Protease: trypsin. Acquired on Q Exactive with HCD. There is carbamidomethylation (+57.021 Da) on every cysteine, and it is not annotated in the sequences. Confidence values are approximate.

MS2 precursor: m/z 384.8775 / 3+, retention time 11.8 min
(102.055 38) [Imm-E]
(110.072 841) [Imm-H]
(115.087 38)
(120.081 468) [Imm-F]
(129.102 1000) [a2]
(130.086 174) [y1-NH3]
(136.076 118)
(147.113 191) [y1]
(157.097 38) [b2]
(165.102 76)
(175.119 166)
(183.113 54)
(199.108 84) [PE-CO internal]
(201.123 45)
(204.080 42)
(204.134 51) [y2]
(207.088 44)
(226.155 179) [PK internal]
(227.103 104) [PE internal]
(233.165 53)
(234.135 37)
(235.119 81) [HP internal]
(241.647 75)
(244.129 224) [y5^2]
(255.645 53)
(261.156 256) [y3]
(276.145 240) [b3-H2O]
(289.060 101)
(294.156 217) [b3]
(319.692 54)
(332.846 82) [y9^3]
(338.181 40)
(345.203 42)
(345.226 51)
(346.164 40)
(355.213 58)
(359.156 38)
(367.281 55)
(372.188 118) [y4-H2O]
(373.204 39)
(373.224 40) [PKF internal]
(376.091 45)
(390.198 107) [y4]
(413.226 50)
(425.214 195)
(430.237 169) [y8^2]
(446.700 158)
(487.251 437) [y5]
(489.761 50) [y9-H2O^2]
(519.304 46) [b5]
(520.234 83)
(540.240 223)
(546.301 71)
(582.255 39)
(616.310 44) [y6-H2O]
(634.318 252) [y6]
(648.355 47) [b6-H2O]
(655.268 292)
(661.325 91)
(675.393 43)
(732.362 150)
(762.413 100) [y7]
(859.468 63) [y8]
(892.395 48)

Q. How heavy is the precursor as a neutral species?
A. 1151.611 Da, where the mass equals 3 times (m/z − 1.00728).

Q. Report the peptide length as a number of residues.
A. 11 residues.

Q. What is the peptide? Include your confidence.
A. GVHPKFPEGGK
Conf.: 99%